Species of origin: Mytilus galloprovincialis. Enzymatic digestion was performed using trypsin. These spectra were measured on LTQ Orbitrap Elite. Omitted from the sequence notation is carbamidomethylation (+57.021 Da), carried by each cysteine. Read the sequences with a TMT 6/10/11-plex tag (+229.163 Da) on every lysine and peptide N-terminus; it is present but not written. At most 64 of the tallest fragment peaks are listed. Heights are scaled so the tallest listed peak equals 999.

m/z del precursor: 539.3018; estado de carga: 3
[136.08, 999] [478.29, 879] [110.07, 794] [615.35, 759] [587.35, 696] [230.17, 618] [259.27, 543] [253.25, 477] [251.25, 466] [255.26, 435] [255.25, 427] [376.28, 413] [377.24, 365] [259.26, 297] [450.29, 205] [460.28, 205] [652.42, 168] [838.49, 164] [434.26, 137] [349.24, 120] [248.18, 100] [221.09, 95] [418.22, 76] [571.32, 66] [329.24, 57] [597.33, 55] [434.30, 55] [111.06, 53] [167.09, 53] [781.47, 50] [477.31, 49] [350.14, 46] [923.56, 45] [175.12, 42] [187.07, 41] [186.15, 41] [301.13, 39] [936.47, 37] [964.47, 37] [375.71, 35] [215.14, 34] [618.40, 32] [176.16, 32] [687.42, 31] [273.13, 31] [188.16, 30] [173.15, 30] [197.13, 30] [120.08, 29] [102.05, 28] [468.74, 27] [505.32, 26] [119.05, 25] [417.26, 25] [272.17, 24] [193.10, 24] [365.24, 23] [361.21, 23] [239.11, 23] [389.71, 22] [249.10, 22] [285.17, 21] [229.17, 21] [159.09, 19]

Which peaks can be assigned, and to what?
102.05 E immonium | 110.07 H immonium | 120.08 F immonium | 136.08 Y immonium | 187.07 internal-GE | 193.10 internal-YG-28 | 221.09 internal-YG | 230.17 tag ion | 239.11 internal-TH | 273.13 internal-HY-28 | 301.13 internal-HY | 349.24 a1 | 350.14 internal-YGE | 376.28 y1 | 377.24 b1 | 389.71 b4^2+ | 418.22 b5^2+ | 450.29 a2 | 460.28 b2-18 | 478.29 b2 | 587.35 a3 | 597.33 b3-18 | 615.35 b3 | 652.42 y3 | 781.47 y4 | 838.49 y5 | 936.47 a6 | 964.47 b6

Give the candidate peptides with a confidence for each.
FTHYGEIYK
Estimated confidence: 99%

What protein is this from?
G8 domain-containing protein (MGAL_10B035197, A0A8B6DQH2), residues 384 to 392.

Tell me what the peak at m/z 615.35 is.
The peak at m/z 615.35 is b3: the first 3 residues (FTH), charge 1+.

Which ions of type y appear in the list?
y1, y3, y4 and y5.